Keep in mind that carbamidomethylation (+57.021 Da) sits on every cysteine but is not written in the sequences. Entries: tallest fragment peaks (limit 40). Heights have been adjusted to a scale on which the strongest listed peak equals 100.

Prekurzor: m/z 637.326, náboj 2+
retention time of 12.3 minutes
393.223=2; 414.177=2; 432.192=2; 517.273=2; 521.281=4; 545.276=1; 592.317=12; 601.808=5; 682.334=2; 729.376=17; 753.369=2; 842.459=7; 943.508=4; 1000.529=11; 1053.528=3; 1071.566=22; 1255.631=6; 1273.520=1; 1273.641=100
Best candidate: AMAGTLHAQFAR, almost certain
Mods: none; Molecular formula: C55H88N18O15S; Explained intensity: 94%; From protein: ATPase associated with various cellular activities AAA_3 (Amuc_1781, B2UMP3); Residues: 64-75; Observed mass: 1272.637 Da
Assigned peaks: 393.223 is y3, 521.281 is y4, 592.317 is y5, 729.376 is y6, 842.459 is y7, 943.508 is y8, 1000.529 is y9, 1071.566 is y10, 601.808 is y11++, 432.192 is b5, 545.276 is b6, 682.334 is b7, 753.369 is b8, 414.177 is b5-H2O, 1273.641 is precursor

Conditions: The sample material stems from Akkermansia muciniphila ATCC BAA-835. Recorded for this sample: strain: ATCC BAA-835; treatment: monoculture; medium: BHI base medium; material: cell pellet; time: 24 h. Protein digestion was performed with trypsin. Mass spectrometer: timsTOF Pro.